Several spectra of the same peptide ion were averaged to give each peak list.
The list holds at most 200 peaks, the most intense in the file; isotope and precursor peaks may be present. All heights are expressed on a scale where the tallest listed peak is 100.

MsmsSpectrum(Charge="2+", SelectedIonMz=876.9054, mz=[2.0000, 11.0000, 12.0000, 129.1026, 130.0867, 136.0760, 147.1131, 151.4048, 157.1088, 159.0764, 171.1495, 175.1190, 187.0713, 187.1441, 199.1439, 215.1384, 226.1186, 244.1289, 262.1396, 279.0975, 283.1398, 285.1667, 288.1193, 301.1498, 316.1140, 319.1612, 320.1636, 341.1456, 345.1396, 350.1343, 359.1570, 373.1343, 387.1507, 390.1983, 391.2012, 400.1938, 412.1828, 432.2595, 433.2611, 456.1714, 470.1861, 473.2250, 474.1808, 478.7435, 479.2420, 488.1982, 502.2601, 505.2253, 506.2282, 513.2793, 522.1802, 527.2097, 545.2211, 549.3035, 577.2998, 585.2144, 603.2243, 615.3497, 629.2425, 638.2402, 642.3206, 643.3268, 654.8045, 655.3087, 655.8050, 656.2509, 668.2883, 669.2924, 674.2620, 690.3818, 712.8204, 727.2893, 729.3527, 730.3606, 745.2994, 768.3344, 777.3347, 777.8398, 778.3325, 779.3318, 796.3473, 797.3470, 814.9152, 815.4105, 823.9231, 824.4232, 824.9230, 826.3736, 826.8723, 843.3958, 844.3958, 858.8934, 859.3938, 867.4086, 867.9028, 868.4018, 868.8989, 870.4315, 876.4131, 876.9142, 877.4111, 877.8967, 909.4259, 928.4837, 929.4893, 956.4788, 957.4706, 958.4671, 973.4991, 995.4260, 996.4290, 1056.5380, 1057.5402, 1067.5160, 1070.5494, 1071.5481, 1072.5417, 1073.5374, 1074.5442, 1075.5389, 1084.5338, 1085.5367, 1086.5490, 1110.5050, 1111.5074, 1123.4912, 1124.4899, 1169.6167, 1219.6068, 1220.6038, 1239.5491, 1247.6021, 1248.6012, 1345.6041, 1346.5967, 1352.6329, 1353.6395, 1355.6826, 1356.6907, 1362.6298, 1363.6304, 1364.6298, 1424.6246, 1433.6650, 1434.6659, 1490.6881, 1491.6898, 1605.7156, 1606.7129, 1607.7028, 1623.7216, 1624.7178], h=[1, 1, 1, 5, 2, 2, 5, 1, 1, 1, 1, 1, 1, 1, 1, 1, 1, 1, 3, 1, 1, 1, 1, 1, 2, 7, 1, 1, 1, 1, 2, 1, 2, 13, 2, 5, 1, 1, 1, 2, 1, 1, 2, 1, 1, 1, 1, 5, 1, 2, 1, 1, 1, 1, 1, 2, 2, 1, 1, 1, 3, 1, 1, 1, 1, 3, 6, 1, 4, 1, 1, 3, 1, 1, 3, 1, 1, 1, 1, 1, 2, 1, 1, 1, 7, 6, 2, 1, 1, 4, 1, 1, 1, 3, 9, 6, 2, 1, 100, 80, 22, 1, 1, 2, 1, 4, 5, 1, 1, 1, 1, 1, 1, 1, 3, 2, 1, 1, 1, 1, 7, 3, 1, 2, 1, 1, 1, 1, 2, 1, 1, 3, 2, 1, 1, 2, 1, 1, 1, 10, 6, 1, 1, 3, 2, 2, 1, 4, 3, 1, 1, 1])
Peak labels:
147.1131 → y1
262.1396 → y2
319.1612 → y3
390.1983 → y4
505.2253 → y5
668.2883 → y6
796.3473 → y7
909.4259 → y8
285.1667 → b2
400.1938 → b3
513.2793 → b4
642.3206 → b5
729.3527 → b6
957.4706 → b8
129.1026 → y1-H2O
130.0867 → y1-NH3
244.1289 → y2-H2O
301.1498 → y3-H2O
488.1982 → y5-NH3
826.3736 → b7-H2O
1067.5160 → b9-H2O
1345.6041 → b11-H2O
867.9028 → p-H2O++
876.9142 → p++
350.1343 → int. YDA
136.0760 → immonium Y
320.1636 → y3 iso1
391.2012 → y4 iso1
506.2282 → y5 iso1
643.3268 → b5 iso1
669.2924 → y6 iso1
730.3606 → b6 iso1
797.3470 → y7 iso1
868.4018 → p-H2O++ iso1
868.8989 → p-H2O++ iso2
877.4111 → p++ iso1
958.4671 → b8 iso1
1346.5967 → b11-H2O iso1
Sequences that fit:
1. RQDIESN(+0.98)LQYDAGDK | confident, 98%
Modifications: deamidation on N7; Chemical formula: C72H113N21O30; Monoisotopic mass: 1751.7962 Da; Matched intensity: 42%; Backbone bonds with an ion: 13 of 14; Source protein: Glutamine--fructose-6-phosphate aminotransferase [isomerizing] (glmS, P17169); Protein positions: 232-246; Species: Escherichia coli; Stretches of unproven order: R1-Q2

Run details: The sample was obtained from Escherichia coli. Fragmentation used: HCD.